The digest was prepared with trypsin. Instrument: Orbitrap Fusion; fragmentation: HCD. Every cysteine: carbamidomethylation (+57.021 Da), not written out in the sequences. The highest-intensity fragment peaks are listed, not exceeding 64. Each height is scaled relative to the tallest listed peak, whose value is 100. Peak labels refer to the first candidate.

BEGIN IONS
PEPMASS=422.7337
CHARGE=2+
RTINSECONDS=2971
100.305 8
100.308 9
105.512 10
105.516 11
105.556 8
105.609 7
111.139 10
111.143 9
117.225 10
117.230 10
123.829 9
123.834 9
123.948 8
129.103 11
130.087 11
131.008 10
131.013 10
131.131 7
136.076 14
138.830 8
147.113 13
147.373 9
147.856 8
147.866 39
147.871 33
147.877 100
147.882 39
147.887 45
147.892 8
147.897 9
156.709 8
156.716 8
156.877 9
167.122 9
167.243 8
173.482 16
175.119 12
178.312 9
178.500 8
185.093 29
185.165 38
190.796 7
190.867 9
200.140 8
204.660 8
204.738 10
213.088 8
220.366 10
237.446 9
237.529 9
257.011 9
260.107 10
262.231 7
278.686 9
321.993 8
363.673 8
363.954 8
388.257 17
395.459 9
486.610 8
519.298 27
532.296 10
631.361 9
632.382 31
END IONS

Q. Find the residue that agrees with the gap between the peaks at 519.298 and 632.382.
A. For a gap of 113.084, the match is leucine or isoleucine (L/I), with residue mass 113.084.

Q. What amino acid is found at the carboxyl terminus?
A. K (lysine).

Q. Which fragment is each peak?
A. 129.103 = y1-H2O, 130.087 = y1-NH3, 147.113 = y1, 185.093 = a2, 213.088 = b2, 388.257 = y4, 519.298 = y5, 632.382 = y6

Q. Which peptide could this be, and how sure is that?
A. {"DPLMGAIK": "98%"}

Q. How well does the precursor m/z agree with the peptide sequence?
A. The mass error is +0.5 ppm, as the calculated m/z is 422.7335.

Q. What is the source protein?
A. Cobyrinic acid a,c-diamide synthase family protein (DVU_1438, Q72C46), residues 204 to 211.

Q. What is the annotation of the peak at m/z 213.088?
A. That peak, m/z 213.088, is b2: the first 2 residues (DP), charge 1+.